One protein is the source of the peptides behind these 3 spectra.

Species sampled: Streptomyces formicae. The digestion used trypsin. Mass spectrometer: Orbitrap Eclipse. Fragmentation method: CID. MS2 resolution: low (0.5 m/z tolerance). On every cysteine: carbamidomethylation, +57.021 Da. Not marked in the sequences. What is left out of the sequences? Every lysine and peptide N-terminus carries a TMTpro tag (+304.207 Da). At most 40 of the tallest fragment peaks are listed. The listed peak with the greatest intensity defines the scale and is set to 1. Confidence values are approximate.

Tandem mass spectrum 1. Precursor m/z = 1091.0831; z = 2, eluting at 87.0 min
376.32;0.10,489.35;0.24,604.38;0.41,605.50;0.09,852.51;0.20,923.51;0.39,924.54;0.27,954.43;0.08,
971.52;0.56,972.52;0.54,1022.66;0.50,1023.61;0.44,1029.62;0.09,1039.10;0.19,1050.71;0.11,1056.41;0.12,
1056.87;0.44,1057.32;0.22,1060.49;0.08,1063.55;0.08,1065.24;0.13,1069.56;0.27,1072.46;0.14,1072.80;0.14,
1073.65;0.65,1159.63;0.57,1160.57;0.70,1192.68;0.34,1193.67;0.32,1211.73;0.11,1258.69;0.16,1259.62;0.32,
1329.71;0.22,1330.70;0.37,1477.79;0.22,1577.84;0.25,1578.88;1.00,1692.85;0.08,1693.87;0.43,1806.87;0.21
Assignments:
m/z 1159.63: y11
m/z 971.52: y9
m/z 1022.66: b7
m/z 604.38: b3
m/z 923.51: b6
m/z 1192.68: b9-18
m/z 1193.67: b9-18 M+1
m/z 924.54: b6 M+1
m/z 1577.84: y15
m/z 489.35: b2 or y4
m/z 1329.71: y13
m/z 852.51: b5
m/z 1258.69: y12
m/z 1072.46: y10
m/z 376.32: b1
m/z 605.50: b3 M+1
m/z 954.43: y9-17
Likeliest peptide: AIDTFAVSTPGTNIWAGR (near certain, 99%)

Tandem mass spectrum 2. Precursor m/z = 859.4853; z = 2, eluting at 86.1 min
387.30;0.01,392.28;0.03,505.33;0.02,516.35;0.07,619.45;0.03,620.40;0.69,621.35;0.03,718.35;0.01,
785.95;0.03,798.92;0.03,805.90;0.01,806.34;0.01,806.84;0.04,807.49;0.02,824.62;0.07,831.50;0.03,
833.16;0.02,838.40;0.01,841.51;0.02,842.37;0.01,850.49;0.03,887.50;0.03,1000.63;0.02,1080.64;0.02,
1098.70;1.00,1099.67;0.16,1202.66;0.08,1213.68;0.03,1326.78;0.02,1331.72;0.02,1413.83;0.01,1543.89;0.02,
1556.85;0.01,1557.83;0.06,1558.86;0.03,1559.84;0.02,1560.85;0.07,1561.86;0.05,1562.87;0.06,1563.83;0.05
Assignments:
m/z 1098.70: y10
m/z 620.40: b3
m/z 1099.67: y10 M+1
m/z 1202.66: b9
m/z 516.35: y4
m/z 1213.68: y11
m/z 831.50: y7
m/z 621.35: b3 M+1
m/z 850.49: prec-18^2+
m/z 887.50: b6
m/z 392.28: b1
m/z 1326.78: y12
m/z 1543.89: b12
m/z 1331.72: b10
m/z 505.33: b2
m/z 1000.63: b7
m/z 1080.64: y10-18
m/z 387.30: y3
Likeliest peptide: SLDPGLLSDEVLR (near certain, 99%)

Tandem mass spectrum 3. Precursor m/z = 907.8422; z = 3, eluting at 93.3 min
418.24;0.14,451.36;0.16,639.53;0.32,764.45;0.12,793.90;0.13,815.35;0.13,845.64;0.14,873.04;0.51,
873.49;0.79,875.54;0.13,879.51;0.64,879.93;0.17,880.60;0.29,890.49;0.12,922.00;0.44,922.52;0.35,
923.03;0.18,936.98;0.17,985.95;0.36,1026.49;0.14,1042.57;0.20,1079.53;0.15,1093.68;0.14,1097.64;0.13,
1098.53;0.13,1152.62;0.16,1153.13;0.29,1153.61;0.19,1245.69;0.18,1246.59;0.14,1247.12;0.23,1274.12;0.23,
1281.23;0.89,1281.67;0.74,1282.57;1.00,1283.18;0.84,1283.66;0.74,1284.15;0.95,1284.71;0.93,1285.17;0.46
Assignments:
m/z 922.00: y13^2+
m/z 985.95: b14^2+
m/z 639.53: y3
m/z 879.93: b12^2+
m/z 1152.62: y17^2+
m/z 451.36: y1
m/z 1079.53: y16^2+
m/z 1026.49: b6
m/z 418.24: b1
m/z 1093.68: y7
m/z 815.35: b11^2+
m/z 1097.64: b7
m/z 764.45: b4 or y10^2+
Likeliest peptide: IFAQDFAPYRDELVLSTK (near certain, 99%)

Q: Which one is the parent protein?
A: Putative ion channel subunit (KY5_5152c, A0A291QED4).

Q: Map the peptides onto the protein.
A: IFAQDFAPYRDELVLSTK (94-111), SLDPGLLSDEVLR (263-275), AIDTFAVSTPGTNIWAGR (337-354).

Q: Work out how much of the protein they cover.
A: Residue count: 49 covered of 355 total (14%).